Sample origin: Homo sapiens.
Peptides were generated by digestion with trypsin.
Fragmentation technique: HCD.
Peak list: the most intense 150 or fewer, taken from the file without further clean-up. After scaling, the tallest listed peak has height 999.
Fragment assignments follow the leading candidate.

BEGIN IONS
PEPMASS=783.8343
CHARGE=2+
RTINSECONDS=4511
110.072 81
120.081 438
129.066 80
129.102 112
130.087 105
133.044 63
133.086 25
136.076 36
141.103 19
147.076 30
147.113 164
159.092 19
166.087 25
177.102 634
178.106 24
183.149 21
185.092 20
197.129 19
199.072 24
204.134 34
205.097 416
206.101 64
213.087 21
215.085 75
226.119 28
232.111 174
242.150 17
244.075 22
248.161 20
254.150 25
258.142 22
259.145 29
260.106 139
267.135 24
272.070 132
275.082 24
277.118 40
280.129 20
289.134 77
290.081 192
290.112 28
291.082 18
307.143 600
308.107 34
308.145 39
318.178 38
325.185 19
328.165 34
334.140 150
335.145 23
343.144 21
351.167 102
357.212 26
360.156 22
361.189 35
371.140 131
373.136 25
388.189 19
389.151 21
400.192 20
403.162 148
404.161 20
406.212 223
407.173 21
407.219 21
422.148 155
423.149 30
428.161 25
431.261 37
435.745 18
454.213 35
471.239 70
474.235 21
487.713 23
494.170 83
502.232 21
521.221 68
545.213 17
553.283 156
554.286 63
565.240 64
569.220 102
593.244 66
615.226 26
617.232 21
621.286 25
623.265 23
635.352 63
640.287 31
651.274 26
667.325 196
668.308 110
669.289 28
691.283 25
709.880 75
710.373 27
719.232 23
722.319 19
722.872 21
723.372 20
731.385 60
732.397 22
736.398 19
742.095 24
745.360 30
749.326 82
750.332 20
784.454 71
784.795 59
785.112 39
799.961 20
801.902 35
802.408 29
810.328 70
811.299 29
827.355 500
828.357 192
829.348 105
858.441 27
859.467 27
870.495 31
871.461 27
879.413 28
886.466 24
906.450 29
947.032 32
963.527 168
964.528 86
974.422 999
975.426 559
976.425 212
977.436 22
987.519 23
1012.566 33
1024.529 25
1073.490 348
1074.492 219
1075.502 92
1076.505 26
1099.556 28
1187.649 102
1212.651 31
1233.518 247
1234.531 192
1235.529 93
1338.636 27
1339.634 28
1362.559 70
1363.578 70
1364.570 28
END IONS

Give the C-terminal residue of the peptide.
Lysine (K)

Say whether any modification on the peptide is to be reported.
Yes, list carbamidomethylation on C4, carbamidomethylation on C7 and carbamidomethylation on C11.

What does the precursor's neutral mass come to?
A neutral mass of 1565.654 Da follows from (m/z − 1.00728) × 2.

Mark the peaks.
y1 147.113
y2 307.143
y3 406.212
y4 553.283
y5 667.325
y6 827.355
y7 974.422
y7++ 487.713
y8 1073.490
y9 1233.518
y10 1362.559
b2 205.097
b3 334.140
b4 494.170
b5 593.244
y1-H2O 129.102
y1-NH3 130.087
y2-H2O 289.134
y6-NH3 810.328
a2 177.102
a5 565.240
int. C(+57.02)V-CO 232.111
int. C(+57.02)V 260.106
int. EC(+57.02)-H2O 272.070
int. C(+57.02)N 275.082
int. FE 277.118
int. EC(+57.02) 290.081
int. FC(+57.02) 308.107
int. NFV 361.189
int. EC(+57.02)V-H2O 371.140
int. EC(+57.02)V 389.151
int. C(+57.02)VF 407.173
int. FC(+57.02)N 422.148
int. VFC(+57.02)N 521.221
int. FC(+57.02)NF 569.220
Imm-F 120.081
Imm-C(cam) 133.044
a2 isotope 178.106
b2 isotope 206.101
int. EC(+57.02) isotope 291.082
y2 isotope 308.145
b3 isotope 335.145
int. FC(+57.02)N isotope 423.149
y4 isotope 554.286
y6 isotope 828.357
y7 isotope 975.426
y7 2nd isotope 976.425
y7 3rd isotope 977.436
y8 isotope 1074.492
y8 2nd isotope 1075.502
y8 3rd isotope 1076.505
y9 isotope 1234.531
y9 2nd isotope 1235.529

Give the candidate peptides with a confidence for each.
GFEC(+57.02)VFC(+57.02)NFVC(+57.02)K (almost certain)

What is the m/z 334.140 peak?
The signal at m/z 334.140 is annotated b3: the first 3 residues (GFE), charge 1+.

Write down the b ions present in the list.
b2, b3, b4 and b5.